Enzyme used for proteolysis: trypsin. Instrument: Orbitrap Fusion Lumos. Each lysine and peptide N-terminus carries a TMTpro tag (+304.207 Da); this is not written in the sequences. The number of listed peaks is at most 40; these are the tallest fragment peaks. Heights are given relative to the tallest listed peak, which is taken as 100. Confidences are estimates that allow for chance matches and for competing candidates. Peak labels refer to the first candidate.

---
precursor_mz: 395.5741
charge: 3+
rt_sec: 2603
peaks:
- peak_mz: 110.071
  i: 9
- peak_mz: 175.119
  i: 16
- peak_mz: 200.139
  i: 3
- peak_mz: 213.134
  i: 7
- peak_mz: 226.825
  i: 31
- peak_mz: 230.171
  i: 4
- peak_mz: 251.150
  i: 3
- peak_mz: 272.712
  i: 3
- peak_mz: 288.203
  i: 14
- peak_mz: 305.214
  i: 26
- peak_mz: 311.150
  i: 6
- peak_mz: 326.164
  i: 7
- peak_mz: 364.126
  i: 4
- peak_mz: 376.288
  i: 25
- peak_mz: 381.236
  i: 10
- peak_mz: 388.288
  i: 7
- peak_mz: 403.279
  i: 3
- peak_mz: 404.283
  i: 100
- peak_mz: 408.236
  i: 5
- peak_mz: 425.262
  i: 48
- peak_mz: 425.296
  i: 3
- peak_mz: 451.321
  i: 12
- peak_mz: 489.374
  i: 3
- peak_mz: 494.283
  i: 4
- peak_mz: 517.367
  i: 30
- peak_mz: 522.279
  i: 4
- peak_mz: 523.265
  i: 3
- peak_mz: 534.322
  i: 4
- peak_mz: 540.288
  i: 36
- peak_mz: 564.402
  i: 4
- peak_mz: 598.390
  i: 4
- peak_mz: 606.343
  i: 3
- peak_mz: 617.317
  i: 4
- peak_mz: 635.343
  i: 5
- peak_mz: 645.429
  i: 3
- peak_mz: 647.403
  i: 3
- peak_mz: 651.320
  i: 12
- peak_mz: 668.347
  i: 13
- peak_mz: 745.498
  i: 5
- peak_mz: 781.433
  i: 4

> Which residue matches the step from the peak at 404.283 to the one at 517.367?
The spacing of 113.084 matches leucine or isoleucine (L/I), whose residue mass is 113.084.

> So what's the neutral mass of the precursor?
1183.700 Da, calculated as (m/z − 1.00728) × 3.

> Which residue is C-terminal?
R, that is, arginine.

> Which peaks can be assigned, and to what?
175.12 → y1
288.20 → y2
425.26 → y3
213.13 → y3++
540.29 → y4
668.35 → y5
781.43 → y6
404.28 → b1
517.37 → b2
645.43 → b3
408.24 → y3-NH3
522.28 → y4-H2O
523.27 → y4-NH3
651.32 → y5-NH3
326.16 → y5-NH3++
376.29 → a1
489.37 → a2
251.15 → int(HL)
110.07 → H immonium
305.21 → intact tag

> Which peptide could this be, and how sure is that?
* VLQN[Deamidated]HLR 99%

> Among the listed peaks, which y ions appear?
y1, y2, y3, y4, y5 and y6.

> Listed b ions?
b1, b2 and b3.

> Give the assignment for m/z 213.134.
The ion at m/z 213.134 is y3++, corresponding to the last 3 residues (HLR), charge 2+.